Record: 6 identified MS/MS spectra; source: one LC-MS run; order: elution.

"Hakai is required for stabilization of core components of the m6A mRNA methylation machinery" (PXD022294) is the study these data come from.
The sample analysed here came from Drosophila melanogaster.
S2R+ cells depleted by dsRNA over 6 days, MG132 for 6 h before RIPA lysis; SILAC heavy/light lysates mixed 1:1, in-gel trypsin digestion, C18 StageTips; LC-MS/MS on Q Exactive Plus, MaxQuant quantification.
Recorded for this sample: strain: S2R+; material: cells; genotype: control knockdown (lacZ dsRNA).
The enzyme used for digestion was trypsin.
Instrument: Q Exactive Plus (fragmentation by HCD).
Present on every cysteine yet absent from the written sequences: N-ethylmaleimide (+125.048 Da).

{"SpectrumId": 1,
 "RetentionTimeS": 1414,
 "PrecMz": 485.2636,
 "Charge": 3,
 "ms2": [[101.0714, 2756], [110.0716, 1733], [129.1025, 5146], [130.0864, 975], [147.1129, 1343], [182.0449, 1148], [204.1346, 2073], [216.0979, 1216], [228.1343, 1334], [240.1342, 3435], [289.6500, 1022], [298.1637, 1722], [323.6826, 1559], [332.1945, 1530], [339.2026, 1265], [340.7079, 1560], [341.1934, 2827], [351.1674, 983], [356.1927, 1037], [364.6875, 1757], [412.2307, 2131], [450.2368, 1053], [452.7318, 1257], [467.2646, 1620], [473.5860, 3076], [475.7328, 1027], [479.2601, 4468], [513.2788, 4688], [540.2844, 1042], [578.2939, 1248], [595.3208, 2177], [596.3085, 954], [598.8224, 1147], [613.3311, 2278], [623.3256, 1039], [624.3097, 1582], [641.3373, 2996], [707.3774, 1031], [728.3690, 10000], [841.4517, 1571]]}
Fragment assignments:
147.1129  y1 +K
204.1346  y2 +G
341.1934  y3 +H
412.2307  y4 +A
513.2788  y5 +T
641.3373  y6 +Q
728.3690  y7 +S
364.6875  y7++
841.4517  y8 +I
598.8224  y11++ +VQQ
613.3311  b5
129.1025  y1-H2O
130.0864  y1-NH3
623.3256  y6-H2O
624.3097  y6-NH3
540.2844  y10-H2O++
240.1342  b2-H2O
339.2026  b3-H2O
467.2646  b4-H2O
595.3208  b5-H2O
596.3085  b5-NH3
298.1637  b5-H2O++
479.2601  precursor-H2O+++
216.0979  int(SQ)
228.1343  int(VQ)
356.1927  int(VQQ)
101.0714  immonium Q
110.0716  immonium H
Rank 1: EKVQQISQTAHGK
Reliability: 0.99
Error: +0.3 ppm

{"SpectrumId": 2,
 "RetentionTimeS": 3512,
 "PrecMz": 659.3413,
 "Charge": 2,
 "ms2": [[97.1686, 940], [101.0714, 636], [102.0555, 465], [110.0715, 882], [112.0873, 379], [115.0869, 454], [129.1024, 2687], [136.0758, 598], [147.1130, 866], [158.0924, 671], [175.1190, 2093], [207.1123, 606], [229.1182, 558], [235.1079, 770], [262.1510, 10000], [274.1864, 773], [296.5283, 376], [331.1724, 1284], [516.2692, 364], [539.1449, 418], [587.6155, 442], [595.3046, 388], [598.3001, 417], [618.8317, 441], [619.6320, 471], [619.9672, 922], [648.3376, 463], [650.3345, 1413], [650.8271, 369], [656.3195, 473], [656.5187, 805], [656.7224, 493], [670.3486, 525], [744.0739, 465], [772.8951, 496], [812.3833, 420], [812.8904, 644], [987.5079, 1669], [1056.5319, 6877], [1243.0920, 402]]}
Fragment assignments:
175.1190  y1 +R
262.1510  y2 +S
648.3376  y6
987.5079  y9 +PLE
331.1724  b3 +SSR
670.3486  b6 +PLE
1056.5319  b10
158.0924  y1-NH3
650.3345  precursor-H2O++
650.8271  precursor-NH3++
229.1182  int(ID)
102.0555  immonium E
112.0873  immonium R-NH3
Rank 1: SSRPLEASIDSR
Reliability: 0.90
Error: -0.3 ppm

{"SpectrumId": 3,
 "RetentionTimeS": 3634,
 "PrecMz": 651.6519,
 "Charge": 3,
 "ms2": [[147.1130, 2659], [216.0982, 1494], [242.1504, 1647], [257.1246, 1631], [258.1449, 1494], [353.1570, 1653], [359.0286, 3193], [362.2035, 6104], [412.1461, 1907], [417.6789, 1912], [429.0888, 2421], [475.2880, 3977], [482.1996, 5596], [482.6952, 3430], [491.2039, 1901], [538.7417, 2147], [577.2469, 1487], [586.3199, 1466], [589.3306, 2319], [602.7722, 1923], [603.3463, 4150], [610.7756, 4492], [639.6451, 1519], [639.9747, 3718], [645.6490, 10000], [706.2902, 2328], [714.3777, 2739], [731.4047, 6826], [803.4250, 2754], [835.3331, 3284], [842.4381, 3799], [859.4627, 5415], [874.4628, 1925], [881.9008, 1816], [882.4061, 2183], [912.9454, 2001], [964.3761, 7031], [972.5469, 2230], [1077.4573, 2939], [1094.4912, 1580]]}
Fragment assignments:
147.1130  y1 +K
362.2035  y3 +SQ
475.2880  y4 +L
603.3463  y5 +Q
731.4047  y6 +Q
859.4627  y7 +Q
972.5469  y8 +L
912.9454  y15++
216.0982  b2 +QS
491.2039  b8++
1094.4912  b9 +L
258.1449  y2-NH3
586.3199  y5-NH3
714.3777  y6-NH3
842.4381  y7-NH3
577.2469  b5-H2O
706.2902  b6-NH3
353.1570  b6-H2O++
835.3331  b7-NH3
417.6789  b7-H2O++
964.3761  b8-NH3
482.1996  b8-H2O++
482.6952  b8-NH3++
1077.4573  b9-NH3
538.7417  b9-H2O++
602.7722  b10-H2O++
645.6490  precursor-H2O+++
242.1504  int(LQ)
257.1246  int(QQ)
Rank 1: QSNQHQEELQQQLSQK
Reliability: 0.99
Error: -0.5 ppm

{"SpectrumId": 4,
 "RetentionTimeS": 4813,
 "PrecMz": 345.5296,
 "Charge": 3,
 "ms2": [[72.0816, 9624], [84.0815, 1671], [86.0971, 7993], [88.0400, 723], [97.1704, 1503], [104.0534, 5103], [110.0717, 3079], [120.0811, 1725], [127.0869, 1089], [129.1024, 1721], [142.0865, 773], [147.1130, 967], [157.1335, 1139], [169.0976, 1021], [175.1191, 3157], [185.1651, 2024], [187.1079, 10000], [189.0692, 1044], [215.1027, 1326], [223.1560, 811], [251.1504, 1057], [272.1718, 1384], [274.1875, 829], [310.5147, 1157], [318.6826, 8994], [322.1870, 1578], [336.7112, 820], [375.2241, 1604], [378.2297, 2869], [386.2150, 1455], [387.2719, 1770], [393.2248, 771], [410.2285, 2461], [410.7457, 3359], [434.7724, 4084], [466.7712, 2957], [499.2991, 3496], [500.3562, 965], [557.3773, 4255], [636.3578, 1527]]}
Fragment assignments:
175.1191  y1 +R
272.1718  y2 +P
386.2150  y3 +N
499.2991  y4 +I
636.3578  y5 +H
318.6826  y5++
375.2241  y6++ +L
410.7457  y7++ +A
215.1027  b2 +DV
88.0400  a1
187.1079  a2
223.1560  int(LH-CO)
251.1504  int(LH)
322.1870  int(ALH)
72.0816  immonium V
86.0971  immonium L/I
110.0717  immonium H
Rank 1: DVALHINPR
Reliability: 0.99
Error: +0.1 ppm

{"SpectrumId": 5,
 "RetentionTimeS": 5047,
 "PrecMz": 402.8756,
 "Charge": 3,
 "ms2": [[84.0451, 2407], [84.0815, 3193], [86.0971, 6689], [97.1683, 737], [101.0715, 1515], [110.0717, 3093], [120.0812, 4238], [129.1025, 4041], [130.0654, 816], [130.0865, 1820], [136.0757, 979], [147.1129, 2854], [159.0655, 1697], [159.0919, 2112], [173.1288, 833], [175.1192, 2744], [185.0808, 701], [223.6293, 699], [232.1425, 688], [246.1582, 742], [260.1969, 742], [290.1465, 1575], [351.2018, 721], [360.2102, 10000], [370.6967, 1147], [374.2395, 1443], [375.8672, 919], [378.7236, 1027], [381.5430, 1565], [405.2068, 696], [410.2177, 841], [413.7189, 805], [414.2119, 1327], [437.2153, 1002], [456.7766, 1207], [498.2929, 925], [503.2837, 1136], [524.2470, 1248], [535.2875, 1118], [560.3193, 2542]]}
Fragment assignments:
147.1129  y1 +K
260.1969  y2 +L
374.2395  y3 +N
560.3193  y4 +W
378.7236  y6++ +PV
456.7766  y7++ +R
129.1025  y1-H2O
130.0865  y1-NH3
381.5430  precursor-CH4SO+++
414.2119  int(WNL)
84.0815  immonium K-NH3
86.0971  immonium L/I
159.0919  immonium W
Rank 1: M(ox)M(ox)RPVWNLK
Reliability: 0.99
Error: +0.0 ppm

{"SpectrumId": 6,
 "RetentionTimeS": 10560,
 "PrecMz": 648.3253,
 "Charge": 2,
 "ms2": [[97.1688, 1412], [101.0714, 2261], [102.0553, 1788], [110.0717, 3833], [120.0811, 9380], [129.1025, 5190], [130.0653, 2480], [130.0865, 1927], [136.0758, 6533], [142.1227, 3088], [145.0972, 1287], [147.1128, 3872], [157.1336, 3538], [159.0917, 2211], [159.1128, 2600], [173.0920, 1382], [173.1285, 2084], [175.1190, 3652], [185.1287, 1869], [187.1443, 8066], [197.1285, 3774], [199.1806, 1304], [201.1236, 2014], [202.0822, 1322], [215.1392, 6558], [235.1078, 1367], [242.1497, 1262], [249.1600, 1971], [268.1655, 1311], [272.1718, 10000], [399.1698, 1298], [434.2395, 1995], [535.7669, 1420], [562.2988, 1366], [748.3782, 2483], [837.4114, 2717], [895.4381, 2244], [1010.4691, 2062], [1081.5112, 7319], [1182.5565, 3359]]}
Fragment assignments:
147.1128  y1 +K
434.2395  y3 +TW
562.2988  y4 +Q
748.3782  y5 +W
895.4381  y6 +F
1010.4691  y7 +D
1081.5112  y8 +A
1182.5565  y9 +T
215.1392  b2 +IT
129.1025  y1-H2O
130.0865  y1-NH3
197.1285  b2-H2O
268.1655  b3-H2O
187.1443  a2
145.0972  int(TA-CO)
173.0920  int(TA)
101.0714  immonium Q
120.0811  immonium F
159.0917  immonium W
Rank 1: ITADFWQTWK
Reliability: 0.99
Error: +1.1 ppm